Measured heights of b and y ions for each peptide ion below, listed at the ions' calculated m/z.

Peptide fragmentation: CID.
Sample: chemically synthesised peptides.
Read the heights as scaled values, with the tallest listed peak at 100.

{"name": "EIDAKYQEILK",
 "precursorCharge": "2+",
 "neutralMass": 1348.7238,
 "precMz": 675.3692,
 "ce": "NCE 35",
 "peaks": [[243.134,2.4,"b2"],[260.197,11.0,"y2"],[279.150,0.3,"b5^2+"],[358.161,5.4,"b3"],[373.281,11.4,"y3"],[397.226,0.2,"y6^2+"],[424.711,0.3,"b7^2+"],[429.198,4.5,"b4"],[461.274,10.4,"y7^2+"],[489.232,1.2,"b8^2+"],[496.792,55.2,"y8^2+"],[502.324,15.1,"y4"],[545.774,4.1,"b9^2+"],[554.306,61.6,"y9^2+"],[557.293,3.5,"b5"],[602.316,2.6,"b10^2+"],[610.848,33.3,"y10^2+"],[630.382,18.7,"y5"],[720.356,5.8,"b6"],[793.445,100.0,"y6"],[848.415,7.9,"b7"],[921.540,34.3,"y7"],[977.457,12.9,"b8"],[992.578,30.5,"y8"],[1090.542,15.2,"b9"],[1107.604,28.5,"y9"],[1203.626,14.7,"b10"],[1220.688,0.2,"y10"]]}

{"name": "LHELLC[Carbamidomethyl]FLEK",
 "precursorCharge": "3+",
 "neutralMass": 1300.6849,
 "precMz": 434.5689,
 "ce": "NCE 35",
 "peaks": [[126.079,0.1,"b2^2+"],[147.113,4.2,"y1"],[190.600,0.1,"b3^2+"],[195.123,0.6,"y3^2+"],[247.142,0.6,"b4^2+"],[251.150,2.3,"b2"],[268.658,14.2,"y4^2+"],[276.155,7.4,"y2"],[303.684,26.3,"b5^2+"],[348.673,56.0,"y5^2+"],[380.193,2.0,"b3"],[383.699,72.4,"b6^2+"],[389.239,30.7,"y3"],[405.215,7.0,"y6^2+"],[457.234,16.3,"b7^2+"],[461.757,1.3,"y7^2+"],[493.277,35.3,"b4"],[513.776,15.0,"b8^2+"],[526.278,0.6,"y8^2+"],[536.308,100.0,"y4"],[578.297,27.7,"b9^2+"],[606.361,33.4,"b5"],[696.339,63.3,"y5"],[766.392,8.5,"b6"],[809.423,0.6,"y6"],[913.460,2.6,"b7"],[922.507,0.1,"y7"],[1026.544,0.2,"b8"]]}

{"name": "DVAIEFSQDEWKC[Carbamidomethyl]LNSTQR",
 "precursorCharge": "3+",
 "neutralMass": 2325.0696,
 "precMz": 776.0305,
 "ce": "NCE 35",
 "peaks": [[246.132,2.2,"y4^2+"],[286.140,68.4,"b3"],[303.154,6.7,"y5^2+"],[303.178,6.7,"y2"],[359.696,5.1,"y6^2+"],[399.224,52.2,"b4"],[404.225,14.8,"y3"],[439.711,6.3,"y7^2+"],[491.257,43.6,"y4"],[503.759,35.8,"y8^2+"],[528.266,65.1,"b5"],[596.798,37.5,"y9^2+"],[605.300,100.0,"y5"],[661.320,25.1,"y10^2+"],[675.335,50.7,"b6"],[718.384,56.8,"y6"],[718.833,56.8,"y11^2+"],[724.838,12.0,"b12^2+"],[762.367,31.8,"b7"],[782.862,3.0,"y12^2+"],[804.854,50.9,"b13^2+"],[878.415,39.9,"y7"],[890.425,17.7,"b8"],[961.933,43.6,"b16^2+"],[1005.452,9.0,"b9"],[1006.510,4.3,"y8"],[1106.029,2.1,"y18^2+"],[1134.495,13.0,"b10"],[1192.589,1.5,"y9"],[1320.574,26.0,"b11"],[1321.632,19.6,"y10"],[1448.669,2.9,"b12"],[1721.784,1.5,"b14"]]}

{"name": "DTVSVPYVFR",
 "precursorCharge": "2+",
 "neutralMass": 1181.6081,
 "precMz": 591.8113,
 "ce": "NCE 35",
 "peaks": [[175.119,3.2,"y1"],[217.082,2.4,"b2"],[316.150,4.0,"b3"],[322.187,4.1,"y2"],[341.190,4.4,"y5^2+"],[403.182,7.3,"b4"],[421.256,2.1,"y3"],[434.240,2.0,"y7^2+"],[502.251,22.3,"b5"],[584.319,3.6,"y4"],[599.304,1.2,"b6"],[681.372,100.0,"y5"],[762.367,1.6,"b7"],[780.440,12.7,"y6"],[861.435,1.9,"b8"],[867.472,27.2,"y7"],[966.541,4.5,"y8"],[1008.504,1.8,"b9"]]}

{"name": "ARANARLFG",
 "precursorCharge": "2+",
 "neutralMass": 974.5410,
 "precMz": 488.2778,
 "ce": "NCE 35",
 "peaks": [[207.116,0.1,"b4^2+"],[223.108,25.9,"y2"],[228.146,18.8,"b2"],[242.635,0.6,"b5^2+"],[282.169,4.6,"y5^2+"],[299.183,9.2,"b3"],[320.686,84.5,"b6^2+"],[336.192,3.2,"y3"],[339.190,2.5,"y6^2+"],[377.228,13.2,"b7^2+"],[413.226,18.3,"b4"],[450.762,36.7,"b8^2+"],[452.759,13.3,"y8^2+"],[484.263,0.4,"b5"],[492.293,5.0,"y4"],[563.330,17.7,"y5"],[640.364,2.3,"b6"],[677.373,28.5,"y6"],[748.410,100.0,"y7"],[753.448,1.0,"b7"],[900.516,0.1,"b8"],[904.511,0.1,"y8"]]}

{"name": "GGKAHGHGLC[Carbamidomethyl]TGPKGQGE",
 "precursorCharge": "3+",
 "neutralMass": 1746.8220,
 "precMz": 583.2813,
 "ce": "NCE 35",
 "peaks": [[205.082,9.9,"y2"],[226.124,4.7,"b5^2+"],[243.145,6.5,"b3"],[314.182,19.2,"b4"],[323.164,22.2,"b7^2+"],[333.140,3.5,"y3"],[336.669,2.0,"y7^2+"],[351.675,13.6,"b8^2+"],[387.193,4.1,"y8^2+"],[390.162,9.9,"y4"],[408.217,81.0,"b9^2+"],[451.241,28.0,"b5"],[467.208,18.7,"y9^2+"],[488.233,63.1,"b10^2+"],[508.263,11.4,"b6"],[518.257,2.6,"y5"],[538.756,50.6,"b11^2+"],[552.261,21.8,"y11^2+"],[567.267,83.5,"b12^2+"],[615.310,47.0,"y6"],[620.791,17.4,"y12^2+"],[645.322,37.4,"b7"],[649.301,48.9,"y13^2+"],[672.331,65.6,"y7"],[679.841,55.1,"b14^2+"],[702.343,8.2,"b8"],[708.352,26.0,"b15^2+"],[717.831,74.5,"y14^2+"],[753.349,80.7,"y15^2+"],[772.381,100.0,"b16^2+"],[773.379,90.2,"y8"],[800.892,69.1,"b17^2+"],[815.427,19.9,"b9"],[817.397,2.5,"y16^2+"],[933.409,40.2,"y9"],[975.458,7.1,"b10"],[1046.494,4.0,"y10"],[1076.505,1.5,"b11"],[1103.515,15.3,"y11"],[1133.527,1.7,"b12"],[1230.580,1.0,"b13"],[1240.574,0.8,"y12"],[1297.595,0.9,"y13"]]}

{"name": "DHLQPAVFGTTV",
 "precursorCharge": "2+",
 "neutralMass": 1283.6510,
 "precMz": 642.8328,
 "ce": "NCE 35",
 "peaks": [[219.134,9.1,"y2"],[253.093,1.7,"b2"],[320.182,1.8,"y3"],[366.177,2.3,"b3"],[377.203,4.8,"y4"],[381.201,0.8,"b7^2+"],[483.246,1.2,"b9^2+"],[494.236,30.4,"b4"],[524.271,100.0,"y5"],[533.769,13.1,"b10^2+"],[584.293,45.5,"b11^2+"],[585.319,10.7,"y11^2+"],[591.289,5.6,"b5"],[623.340,9.1,"y6"],[662.326,4.6,"b6"],[694.377,1.8,"y7"],[761.394,80.7,"b7"],[791.430,36.2,"y8"],[908.462,16.9,"b8"],[919.488,0.9,"y9"],[965.484,4.7,"b9"],[1032.572,0.8,"y10"],[1066.532,22.2,"b10"],[1167.579,0.9,"b11"],[1169.631,0.3,"y11"]]}

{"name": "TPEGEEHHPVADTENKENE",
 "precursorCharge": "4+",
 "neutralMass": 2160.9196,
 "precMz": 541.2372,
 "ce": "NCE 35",
 "peaks": [[199.108,1.3,"b2"],[260.124,0.1,"y4^2+"],[262.103,2.8,"y2"],[306.463,0.1,"b8^3+"],[317.146,11.9,"y5^2+"],[328.150,1.0,"b3"],[338.814,0.6,"b9^3+"],[381.667,3.4,"y6^2+"],[385.172,0.4,"b4"],[390.662,0.6,"b7^2+"],[391.146,3.2,"y3"],[395.516,2.2,"b11^3+"],[432.191,3.7,"y7^2+"],[459.191,4.6,"b8^2+"],[461.544,9.3,"y12^3+"],[489.704,5.2,"y8^2+"],[507.231,3.3,"y13^3+"],[507.717,4.1,"b9^2+"],[514.214,2.5,"b5"],[519.241,9.8,"y4"],[550.245,1.6,"y14^3+"],[557.252,4.7,"b10^2+"],[574.757,0.9,"y10^2+"],[591.268,12.1,"b16^3+"],[592.770,9.1,"b11^2+"],[612.266,1.5,"y16^3+"],[633.284,100.0,"y5"],[634.282,74.2,"b17^3+"],[643.257,6.8,"b6"],[650.284,23.1,"b12^2+"],[687.631,1.0,"y18^3+"],[691.813,38.1,"y12^2+"],[700.807,50.7,"b13^2+"],[760.342,0.5,"y13^2+"],[762.326,4.6,"y6"],[765.329,26.2,"b14^2+"],[780.316,1.1,"b7"],[822.350,6.6,"b15^2+"],[863.374,0.4,"y7"],[886.398,1.1,"b16^2+"],[889.385,0.2,"y15^2+"],[917.375,0.8,"b8"],[978.401,0.1,"y8"],[982.417,0.1,"y17^2+"],[1014.428,0.2,"b9"],[1030.943,0.1,"y18^2+"],[1049.438,0.1,"y9"],[1113.496,0.1,"b10"],[1148.507,0.1,"y10"],[1245.559,0.1,"y11"]]}

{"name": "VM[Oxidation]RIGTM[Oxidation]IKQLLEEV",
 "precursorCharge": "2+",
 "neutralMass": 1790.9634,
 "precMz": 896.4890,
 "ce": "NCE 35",
 "peaks": [[376.171,2.7,"y3"],[403.212,9.0,"b3"],[411.204,3.3,"b7^2+"],[486.292,2.8,"y8^2+"],[489.255,4.5,"y4"],[516.296,11.2,"b4"],[531.794,7.9,"b9^2+"],[559.810,1.6,"y9^2+"],[573.318,9.0,"b5"],[595.823,13.3,"b10^2+"],[602.340,7.3,"y5"],[610.334,8.1,"y10^2+"],[638.844,3.4,"y11^2+"],[652.365,15.3,"b11^2+"],[674.365,14.3,"b6"],[695.387,10.4,"y12^2+"],[708.907,29.4,"b12^2+"],[730.398,16.2,"y6"],[773.428,68.5,"b13^2+"],[773.437,68.5,"y13^2+"],[821.401,22.1,"b7"],[837.950,100.0,"b14^2+"],[846.955,36.1,"y14^2+"],[858.493,21.0,"y7"],[934.485,41.7,"b8"],[971.577,7.4,"y8"],[1062.580,36.8,"b9"],[1118.613,4.7,"y9"],[1190.638,21.2,"b10"],[1219.660,4.6,"y10"],[1276.682,5.5,"y11"],[1303.723,11.3,"b11"],[1389.766,4.7,"y12"],[1416.807,4.6,"b12"],[1545.849,2.6,"b13"],[1545.867,2.6,"y13"]]}